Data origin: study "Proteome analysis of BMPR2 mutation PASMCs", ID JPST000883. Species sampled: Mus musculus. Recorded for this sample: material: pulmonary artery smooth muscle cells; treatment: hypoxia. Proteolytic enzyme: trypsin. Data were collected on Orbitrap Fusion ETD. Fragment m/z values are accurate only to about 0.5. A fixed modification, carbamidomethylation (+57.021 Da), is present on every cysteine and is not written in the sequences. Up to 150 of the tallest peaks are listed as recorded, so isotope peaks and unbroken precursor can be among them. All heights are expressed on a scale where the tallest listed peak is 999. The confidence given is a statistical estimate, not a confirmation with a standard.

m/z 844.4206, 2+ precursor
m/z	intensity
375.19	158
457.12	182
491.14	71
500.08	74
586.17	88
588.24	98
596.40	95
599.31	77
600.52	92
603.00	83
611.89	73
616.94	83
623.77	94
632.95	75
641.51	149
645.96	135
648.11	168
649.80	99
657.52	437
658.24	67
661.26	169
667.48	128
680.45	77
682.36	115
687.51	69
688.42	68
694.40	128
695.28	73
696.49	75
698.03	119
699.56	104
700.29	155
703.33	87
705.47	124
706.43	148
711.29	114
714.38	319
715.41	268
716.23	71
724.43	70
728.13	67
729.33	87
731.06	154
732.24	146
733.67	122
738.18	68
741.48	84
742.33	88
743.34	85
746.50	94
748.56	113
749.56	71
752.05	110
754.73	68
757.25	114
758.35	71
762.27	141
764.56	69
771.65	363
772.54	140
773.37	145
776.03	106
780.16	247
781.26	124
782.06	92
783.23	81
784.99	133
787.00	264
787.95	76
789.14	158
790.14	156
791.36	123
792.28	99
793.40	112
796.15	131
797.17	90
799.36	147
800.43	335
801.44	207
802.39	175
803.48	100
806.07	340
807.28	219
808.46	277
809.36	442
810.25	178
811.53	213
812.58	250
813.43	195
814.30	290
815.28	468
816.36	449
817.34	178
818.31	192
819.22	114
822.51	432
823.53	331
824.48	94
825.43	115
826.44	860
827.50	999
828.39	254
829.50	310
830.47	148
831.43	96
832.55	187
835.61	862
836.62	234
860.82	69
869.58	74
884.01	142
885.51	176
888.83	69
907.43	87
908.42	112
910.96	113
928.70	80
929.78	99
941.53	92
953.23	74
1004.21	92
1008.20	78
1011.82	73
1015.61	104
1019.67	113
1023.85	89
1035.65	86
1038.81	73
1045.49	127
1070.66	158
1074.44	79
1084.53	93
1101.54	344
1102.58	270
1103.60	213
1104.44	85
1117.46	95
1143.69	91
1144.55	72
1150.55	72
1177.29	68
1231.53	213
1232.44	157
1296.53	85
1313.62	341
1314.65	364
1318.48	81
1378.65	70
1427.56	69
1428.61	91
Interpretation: FLNPDGSEKKDFYK (confidence 0.99)
Chemical formula: C78H114N18O24
Monoisotopic mass: 1686.8253 Da
Precursor error: +0.8 ppm
Matched intensity: 15%
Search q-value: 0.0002
From protein: Prostacyclin synthase (Ptgis, O35074)
Residues: 410-423
Taxon: Mus musculus
Stretches of unproven order: F1-L2, P4-D5, G6-K9, K10-D11, Y13-K14
Peak labels:
b3 375.19
y3 457.12
y11 2+ 657.52
y5 700.29
y12 2+ 714.38
p-H2O 2+ 835.61
y9 1101.54
y9 isotope 1102.58
b11 1231.53
b11 isotope 1232.44
y11 1313.62
b12 1378.65
y12 1427.56